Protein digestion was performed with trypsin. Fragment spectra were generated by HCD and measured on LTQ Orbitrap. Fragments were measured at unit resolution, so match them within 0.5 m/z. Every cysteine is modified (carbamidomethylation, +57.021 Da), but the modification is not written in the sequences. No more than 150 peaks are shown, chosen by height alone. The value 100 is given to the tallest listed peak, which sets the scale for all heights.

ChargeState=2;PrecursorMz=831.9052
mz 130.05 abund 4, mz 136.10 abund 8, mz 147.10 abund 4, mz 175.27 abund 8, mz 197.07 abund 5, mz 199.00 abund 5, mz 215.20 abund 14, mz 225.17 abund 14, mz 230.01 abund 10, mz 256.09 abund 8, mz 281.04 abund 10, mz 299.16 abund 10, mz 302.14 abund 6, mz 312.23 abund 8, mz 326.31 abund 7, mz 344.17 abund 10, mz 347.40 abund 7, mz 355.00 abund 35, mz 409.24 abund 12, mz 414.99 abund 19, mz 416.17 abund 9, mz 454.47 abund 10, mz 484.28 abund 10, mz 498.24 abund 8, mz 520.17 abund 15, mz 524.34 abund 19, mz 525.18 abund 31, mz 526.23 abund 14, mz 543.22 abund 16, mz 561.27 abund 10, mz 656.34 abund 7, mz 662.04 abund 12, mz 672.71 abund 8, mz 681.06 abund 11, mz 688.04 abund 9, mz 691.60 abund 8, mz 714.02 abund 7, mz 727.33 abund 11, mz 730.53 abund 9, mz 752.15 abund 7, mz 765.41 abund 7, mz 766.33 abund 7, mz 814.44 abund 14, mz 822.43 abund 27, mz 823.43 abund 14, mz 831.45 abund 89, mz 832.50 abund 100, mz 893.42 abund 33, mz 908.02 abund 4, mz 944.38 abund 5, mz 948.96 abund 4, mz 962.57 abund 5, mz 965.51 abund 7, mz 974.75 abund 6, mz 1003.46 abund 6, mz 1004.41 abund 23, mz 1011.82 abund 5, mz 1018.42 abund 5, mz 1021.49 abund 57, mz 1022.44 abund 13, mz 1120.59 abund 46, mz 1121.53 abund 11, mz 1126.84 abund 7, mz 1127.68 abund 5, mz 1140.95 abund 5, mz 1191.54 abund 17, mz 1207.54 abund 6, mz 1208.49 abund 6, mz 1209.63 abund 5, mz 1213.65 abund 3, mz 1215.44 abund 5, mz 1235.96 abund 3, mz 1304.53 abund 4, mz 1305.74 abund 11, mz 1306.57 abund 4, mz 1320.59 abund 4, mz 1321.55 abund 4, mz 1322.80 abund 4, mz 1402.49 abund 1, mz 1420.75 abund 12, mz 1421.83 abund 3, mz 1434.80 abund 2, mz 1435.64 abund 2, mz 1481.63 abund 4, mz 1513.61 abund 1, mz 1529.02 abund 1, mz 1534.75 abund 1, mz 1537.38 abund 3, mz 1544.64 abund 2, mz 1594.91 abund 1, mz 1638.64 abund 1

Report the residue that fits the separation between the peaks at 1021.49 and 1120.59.
The gap equals 99.10 and corresponds to valine (V), which has a residue mass of 99.07.

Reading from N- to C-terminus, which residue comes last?
Lysine, written K.

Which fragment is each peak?
- y1 +K, 147.10
- y5, 561.27
- y7 +CT, 822.43
- y8 +A, 893.42
- y9 +Q, 1021.49
- y10 +V, 1120.59
- y11 +A, 1191.54
- y12 +N, 1305.74
- y13 +D, 1420.75
- b5, 543.22
- y1-NH3, 130.05
- y9-H2O, 1003.46
- y9-NH3, 1004.41
- b2-H2O, 225.17
- b5-H2O, 525.18
- a2, 215.20
- y9 M+1, 1022.44
- y10 M+1, 1121.53
- y12 M+1, 1306.57
- y13 M+1, 1421.83

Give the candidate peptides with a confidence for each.
ELDNAVQACTVDSLK 0.99

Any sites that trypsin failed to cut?
The peptide contains none.